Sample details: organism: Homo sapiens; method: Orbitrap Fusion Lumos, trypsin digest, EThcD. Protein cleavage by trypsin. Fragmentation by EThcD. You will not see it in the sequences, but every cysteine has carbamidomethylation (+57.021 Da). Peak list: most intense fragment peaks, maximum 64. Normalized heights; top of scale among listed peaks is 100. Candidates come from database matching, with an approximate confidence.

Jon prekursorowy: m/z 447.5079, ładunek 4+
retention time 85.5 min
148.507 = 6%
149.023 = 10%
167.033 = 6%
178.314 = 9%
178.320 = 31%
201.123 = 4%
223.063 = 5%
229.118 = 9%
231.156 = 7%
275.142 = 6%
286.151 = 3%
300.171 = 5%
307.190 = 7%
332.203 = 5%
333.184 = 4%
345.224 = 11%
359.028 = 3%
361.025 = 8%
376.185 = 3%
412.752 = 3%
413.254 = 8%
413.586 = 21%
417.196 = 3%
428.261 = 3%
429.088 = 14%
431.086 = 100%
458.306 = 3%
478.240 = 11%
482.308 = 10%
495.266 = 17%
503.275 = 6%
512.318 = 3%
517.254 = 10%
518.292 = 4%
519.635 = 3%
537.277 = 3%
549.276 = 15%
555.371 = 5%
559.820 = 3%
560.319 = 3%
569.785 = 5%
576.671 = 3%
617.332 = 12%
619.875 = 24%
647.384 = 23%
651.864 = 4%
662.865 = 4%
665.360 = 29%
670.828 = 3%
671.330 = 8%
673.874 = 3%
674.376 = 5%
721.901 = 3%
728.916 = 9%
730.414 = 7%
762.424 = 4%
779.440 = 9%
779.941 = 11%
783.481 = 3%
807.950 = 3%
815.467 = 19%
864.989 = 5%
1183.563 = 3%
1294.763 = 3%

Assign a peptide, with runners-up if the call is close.
RGTYAPVDKLDLILGR
Confidence: 90%

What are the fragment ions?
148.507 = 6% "none"
149.023 = 10% "none"
167.033 = 6% "none"
178.314 = 9% "none"
178.320 = 31% "none"
201.123 = 4% "int(LD-CO)"
223.063 = 5% "none"
229.118 = 9% "int(LD)"
231.156 = 7% "c2"
275.142 = 6% "b5++"
286.151 = 3% "none"
300.171 = 5% "none"
307.190 = 7% "none"
332.203 = 5% "c3"
333.184 = 4% "none"
345.224 = 11% "y3"
359.028 = 3% "none"
361.025 = 8% "none"
376.185 = 3% "none"
412.752 = 3% "none"
413.254 = 8% "none"
413.586 = 21% "y11+++"
417.196 = 3% "none"
428.261 = 3% "none"
429.088 = 14% "none"
431.086 = 100% "none"
458.306 = 3% "y4"
478.240 = 11% "b4"
482.308 = 10% "none"
495.266 = 17% "c4"
503.275 = 6% "c9++"
512.318 = 3% "none"
517.254 = 10% "none"
518.292 = 4% "none"
519.635 = 3% "none"
537.277 = 3% "none"
549.276 = 15% "b5"
555.371 = 5% "z5"
559.820 = 3% "c10++"
560.319 = 3% "c10++ isotope"
569.785 = 5% "none"
576.671 = 3% "none"
617.332 = 12% "c11++"
619.875 = 24% "y11++"
647.384 = 23% "z12++"
651.864 = 4% "none"
662.865 = 4% "none"
665.360 = 29% "b12++"
670.828 = 3% "none"
671.330 = 8% "none"
673.874 = 3% "c12++"
674.376 = 5% "c12++ isotope"
721.901 = 3% "b13++"
728.916 = 9% "z13++"
730.414 = 7% "c13++"
762.424 = 4% "c7"
779.440 = 9% "z14++"
779.941 = 11% "z14++ isotope"
783.481 = 3% "z7"
807.950 = 3% "z15++"
815.467 = 19% "c15++"
864.989 = 5% "none"
1183.563 = 3% "none"
1294.763 = 3% "z12+H"

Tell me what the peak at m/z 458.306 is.
m/z 458.306: y4, the last 4 residues (ILGR), charge 1+.

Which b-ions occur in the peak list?
b4, b5, b12 and b13.